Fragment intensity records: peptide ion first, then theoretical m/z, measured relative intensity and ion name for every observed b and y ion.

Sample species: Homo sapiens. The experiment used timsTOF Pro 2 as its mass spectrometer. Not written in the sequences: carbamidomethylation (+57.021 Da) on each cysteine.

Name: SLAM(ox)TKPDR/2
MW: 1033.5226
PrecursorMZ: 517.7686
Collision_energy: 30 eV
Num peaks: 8
387.199 74 y3
419.196 14 b4
515.294 77 y4
520.244 58 b5
616.341 67 y5
648.339 58 b6
763.377 61 y6
834.414 100 y7

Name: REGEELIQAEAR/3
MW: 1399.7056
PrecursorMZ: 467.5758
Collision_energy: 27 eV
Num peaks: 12
246.156 35 y2
343.172 50 b3
344.193 47 y6^2
375.199 32 y3
446.236 41 y4
472.215 41 b4
574.294 100 y5
601.258 26 b5
687.378 34 y6
714.342 69 b6
800.462 47 y7
827.426 36 b7

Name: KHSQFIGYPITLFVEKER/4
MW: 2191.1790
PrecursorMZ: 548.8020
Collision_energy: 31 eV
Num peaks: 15
460.764 52 y7^2
481.248 44 b8^2
481.252 31 b4
561.299 40 y4
616.356 100 y10^2
628.320 20 b5
660.367 42 y5
798.426 26 b7
807.436 88 y6
856.475 25 y14^2
920.504 73 y15^2
920.520 19 y7
961.489 26 b8
1021.568 58 y8
1231.704 27 y10

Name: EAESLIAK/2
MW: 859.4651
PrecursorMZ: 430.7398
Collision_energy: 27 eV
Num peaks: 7
218.150 69 y2
331.234 72 y3
417.162 62 b4
444.318 33 y4
531.350 72 y5
660.393 100 y6
731.430 54 y7

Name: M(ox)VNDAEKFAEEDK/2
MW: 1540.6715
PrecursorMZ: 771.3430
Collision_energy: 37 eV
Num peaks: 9
391.182 100 y3
547.218 51 b5
676.261 15 b6
738.330 40 y6
866.425 32 y7
951.424 20 b8
995.468 33 y8
1066.505 16 y9
1295.575 39 y11